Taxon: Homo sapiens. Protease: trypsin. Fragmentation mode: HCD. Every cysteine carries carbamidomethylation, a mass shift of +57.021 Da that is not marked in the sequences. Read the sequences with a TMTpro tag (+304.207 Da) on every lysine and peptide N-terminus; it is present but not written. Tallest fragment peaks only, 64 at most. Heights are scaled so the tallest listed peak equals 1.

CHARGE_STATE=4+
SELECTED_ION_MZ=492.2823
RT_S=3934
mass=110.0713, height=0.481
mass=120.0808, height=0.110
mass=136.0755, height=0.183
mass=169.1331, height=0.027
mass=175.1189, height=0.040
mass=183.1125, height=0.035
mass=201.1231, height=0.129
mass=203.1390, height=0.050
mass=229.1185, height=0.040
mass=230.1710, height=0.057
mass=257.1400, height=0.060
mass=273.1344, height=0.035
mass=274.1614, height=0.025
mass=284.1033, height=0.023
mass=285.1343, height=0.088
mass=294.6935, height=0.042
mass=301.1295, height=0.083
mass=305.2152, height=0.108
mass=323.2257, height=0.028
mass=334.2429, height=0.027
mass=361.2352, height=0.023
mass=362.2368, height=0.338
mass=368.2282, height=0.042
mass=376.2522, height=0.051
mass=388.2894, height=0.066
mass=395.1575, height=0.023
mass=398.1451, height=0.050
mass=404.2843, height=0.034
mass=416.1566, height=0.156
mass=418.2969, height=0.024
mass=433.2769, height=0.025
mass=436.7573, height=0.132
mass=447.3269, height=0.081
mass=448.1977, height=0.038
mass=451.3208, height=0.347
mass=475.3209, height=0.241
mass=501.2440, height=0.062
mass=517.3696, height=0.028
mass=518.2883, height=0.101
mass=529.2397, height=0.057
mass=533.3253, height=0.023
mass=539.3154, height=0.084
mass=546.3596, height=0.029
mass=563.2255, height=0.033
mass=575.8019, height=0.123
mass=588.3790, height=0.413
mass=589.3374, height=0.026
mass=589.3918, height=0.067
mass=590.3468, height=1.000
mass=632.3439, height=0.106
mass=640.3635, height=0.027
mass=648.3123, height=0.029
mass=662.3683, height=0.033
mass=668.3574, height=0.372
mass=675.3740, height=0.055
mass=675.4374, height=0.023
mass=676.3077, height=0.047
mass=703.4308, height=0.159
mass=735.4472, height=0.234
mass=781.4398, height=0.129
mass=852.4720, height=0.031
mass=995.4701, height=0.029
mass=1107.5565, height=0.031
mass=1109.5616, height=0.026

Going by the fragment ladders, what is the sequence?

Precursor m/z = 492.2823, charge = 4+, neutral mass = 1965.100 Da.

y ions, from the C-terminus, starting at water plus a proton (19.018):
y1 451.3208: +432.3030 = K(+304.21)
y2 588.3790: +137.0582 = H
y3 735.4472: +147.0682 = F
Going from the last y ion to the whole peptide (MH+): 1230.66 = residues not identified by this step

Reading from the N-terminal end, the b series starts at a proton (1.007):
b1 362.2368: +361.2295 = G with the terminal +304.21
b2 475.3209: +113.0841 = L/I
b3 590.3468: +115.0259 = D
b4 703.4308: +113.0840 = L/I

Across the two ladders, b 703.4308 to the complement of y 735.4472: 528.24 = residues not identified by this step

So far the sequence reads GLDL(528.24 Da)FHK, with masses in place of the unread parts. L = Leu or Ile.

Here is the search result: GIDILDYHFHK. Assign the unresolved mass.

Gap 528.24 -> LDYH (528.233)
Peptide mass: 1965.097 Da (calculated).

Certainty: firm
Peak annotations:
* 110.0713 = H immonium
* 120.0808 = F immonium
* 136.0755 = Y immonium
* 201.1231 = int. ID-CO
* 229.1185 = int. ID
* 257.1400 = int. HF-CO
* 273.1344 = int. YH-CO
* 285.1343 = int. HF
* 294.6935 = y2^2+
* 301.1295 = int. YH
* 305.2152 = whole tag
* 334.2429 = a1
* 362.2368 = b1
* 368.2282 = y3^2+
* 416.1566 = int. DYH
* 436.7573 = y4^2+
* 447.3269 = a2
* 448.1977 = int. YHF
* 451.3208 = y1
* 475.3209 = b2
* 518.2883 = y5^2+
* 529.2397 = int. LDYH
* 563.2255 = int. DYHF
* 575.8019 = y6^2+
* 588.3790 = y2
* 590.3468 = b3
* 632.3439 = y7^2+
* 675.4374 = a4
* 703.4308 = b4
* 735.4472 = y3